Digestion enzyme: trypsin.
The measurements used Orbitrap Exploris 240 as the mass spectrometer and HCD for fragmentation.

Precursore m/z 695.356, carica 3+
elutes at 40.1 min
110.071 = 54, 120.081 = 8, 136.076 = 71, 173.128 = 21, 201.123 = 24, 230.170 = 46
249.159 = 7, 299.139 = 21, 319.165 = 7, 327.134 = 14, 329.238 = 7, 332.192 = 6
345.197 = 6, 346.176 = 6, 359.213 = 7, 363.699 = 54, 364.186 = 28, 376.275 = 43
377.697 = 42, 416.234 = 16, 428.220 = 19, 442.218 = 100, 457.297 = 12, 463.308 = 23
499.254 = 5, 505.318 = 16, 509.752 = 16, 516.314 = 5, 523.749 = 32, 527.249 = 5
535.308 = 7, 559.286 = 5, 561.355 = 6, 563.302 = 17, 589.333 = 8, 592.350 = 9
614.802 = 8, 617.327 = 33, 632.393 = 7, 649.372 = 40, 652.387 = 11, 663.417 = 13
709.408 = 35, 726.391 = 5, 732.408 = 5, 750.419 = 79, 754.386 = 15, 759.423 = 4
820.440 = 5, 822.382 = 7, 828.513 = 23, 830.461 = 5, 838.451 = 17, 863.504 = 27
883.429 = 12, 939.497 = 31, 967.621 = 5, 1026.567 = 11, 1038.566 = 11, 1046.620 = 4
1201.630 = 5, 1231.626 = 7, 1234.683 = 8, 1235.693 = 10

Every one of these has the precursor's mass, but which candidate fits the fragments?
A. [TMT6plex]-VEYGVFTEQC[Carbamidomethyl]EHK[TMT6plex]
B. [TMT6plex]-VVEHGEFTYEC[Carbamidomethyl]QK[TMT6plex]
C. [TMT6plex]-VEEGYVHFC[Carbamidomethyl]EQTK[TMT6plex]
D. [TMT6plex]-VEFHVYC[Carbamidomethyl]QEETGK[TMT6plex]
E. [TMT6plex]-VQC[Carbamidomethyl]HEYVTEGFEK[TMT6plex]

Choice E ([TMT6plex]-VQC[Carbamidomethyl]HEYVTEGFEK[TMT6plex]). Ion types: b and y; matched: 2 for A, 2 for B, 2 for C, 3 for D and 16 for E.

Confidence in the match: high, 99%
Fragment matches:
H immonium: 110.07
F immonium: 120.08
Y immonium: 136.08
internal VT-CO: 173.13
internal VT: 201.12
cleaved tag: 230.17
b1: 329.24
internal YVT-H2O: 346.18
internal YVT: 364.19
y1: 376.28
b4++: 377.70
b5++: 442.22
b2: 457.30
y2: 505.32
b6++: 523.75
a3: 589.33
b8-H2O++: 614.80
b3: 617.33
y3: 652.39
y4: 709.41
a4: 726.39
b4: 754.39
y5-H2O: 820.44
y5: 838.45
b5: 883.43
y6: 939.50
y7: 1038.57
y8: 1201.63